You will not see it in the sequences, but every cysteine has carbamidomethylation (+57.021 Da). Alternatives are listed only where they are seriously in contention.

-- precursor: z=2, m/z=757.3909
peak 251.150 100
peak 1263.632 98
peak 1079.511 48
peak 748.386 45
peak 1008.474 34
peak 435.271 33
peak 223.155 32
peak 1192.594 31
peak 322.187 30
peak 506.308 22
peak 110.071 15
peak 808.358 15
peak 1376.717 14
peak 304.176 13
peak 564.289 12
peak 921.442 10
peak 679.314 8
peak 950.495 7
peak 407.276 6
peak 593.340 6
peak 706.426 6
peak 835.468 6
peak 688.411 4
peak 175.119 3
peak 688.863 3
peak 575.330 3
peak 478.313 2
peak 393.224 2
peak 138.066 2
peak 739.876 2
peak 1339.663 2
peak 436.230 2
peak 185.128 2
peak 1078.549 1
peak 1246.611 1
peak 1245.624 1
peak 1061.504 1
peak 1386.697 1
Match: HLAIASLEDQNFR, firm, 99%
Modifications: none; Measured neutral mass: 1512.767 Da
Ion assignments:
peak 251.150 100 (b2)
peak 1263.632 98 (y11)
peak 1079.511 48 (y9)
peak 748.386 45 (precursor-H2O^2+)
peak 1008.474 34 (y8)
peak 435.271 33 (b4)
peak 223.155 32 (a2)
peak 1192.594 31 (b11)
peak 322.187 30 (b3)
peak 506.308 22 (b5)
peak 110.071 15 (imm. H)
peak 808.358 15 (y6)
peak 1376.717 14 (y12)
peak 304.176 13 (b3-H2O)
peak 564.289 12 (y4)
peak 921.442 10 (y7)
peak 679.314 8 (y5)
peak 950.495 7 (b9)
peak 407.276 6 (a4)
peak 593.340 6 (b6)
peak 706.426 6 (b7)
peak 835.468 6 (b8)
peak 688.411 4 (b7-H2O)
peak 175.119 3 (y1)
peak 688.863 3 (y12^2+)
peak 575.330 3 (b6-H2O)
peak 478.313 2 (a5)
peak 393.224 2 (n/a)
peak 138.066 2 (n/a)
peak 739.876 2 (n/a)
peak 1339.663 2 (b12)
peak 436.230 2 (y3)
peak 185.128 2 (int LA)
peak 1078.549 1 (b10)
peak 1246.611 1 (y11-NH3)
peak 1245.624 1 (y11-H2O)
peak 1061.504 1 (y9-H2O)
peak 1386.697 1 (n/a)

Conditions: Experimental condition: run type: standard. Acquired with HCD fragmentation. Sample: chemically synthesised peptides.